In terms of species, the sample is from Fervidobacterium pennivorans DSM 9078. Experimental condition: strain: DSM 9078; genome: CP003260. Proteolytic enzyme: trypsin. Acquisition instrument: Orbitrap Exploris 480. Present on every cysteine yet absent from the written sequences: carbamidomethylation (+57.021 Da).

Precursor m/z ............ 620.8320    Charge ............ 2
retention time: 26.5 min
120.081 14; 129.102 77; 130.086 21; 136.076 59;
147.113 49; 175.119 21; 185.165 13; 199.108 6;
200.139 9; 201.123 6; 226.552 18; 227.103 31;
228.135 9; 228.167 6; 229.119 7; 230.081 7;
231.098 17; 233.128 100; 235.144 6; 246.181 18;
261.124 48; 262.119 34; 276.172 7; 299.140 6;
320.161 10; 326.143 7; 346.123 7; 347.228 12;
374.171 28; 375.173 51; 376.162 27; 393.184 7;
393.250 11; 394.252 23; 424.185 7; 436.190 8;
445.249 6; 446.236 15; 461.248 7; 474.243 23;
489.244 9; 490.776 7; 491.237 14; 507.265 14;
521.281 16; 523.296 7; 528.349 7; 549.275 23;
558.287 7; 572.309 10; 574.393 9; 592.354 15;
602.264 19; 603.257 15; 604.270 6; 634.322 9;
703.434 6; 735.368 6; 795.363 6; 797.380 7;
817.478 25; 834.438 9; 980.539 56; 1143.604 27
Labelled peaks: [(129.102, "y1-H2O"), (130.086, "y1-NH3"), (136.076, "imm Y"), (147.113, "y1"), (201.123, "VT internal"), (233.128, "a2"), (246.181, "y2"), (261.124, "b2"), (347.228, "y3"), (424.185, "b3"), (489.244, "b8-H2O++"), (490.776, "y8++"), (572.309, "y9++"), (574.393, "y5"), (703.434, "y6"), (795.363, "b6"), (817.478, "y7"), (980.539, "y8"), (1143.604, "y9")]
Proposed sequence: PYYNEKVTVK (prob. 99%)
Modifications: none; Molecular formula: C58H89N13O17; Calculated mass: 1239.6499 Da; Intensity explained: 47%; Backbone bonds with an ion: 9 of 9; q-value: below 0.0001; Order not fixed by the main ion series: none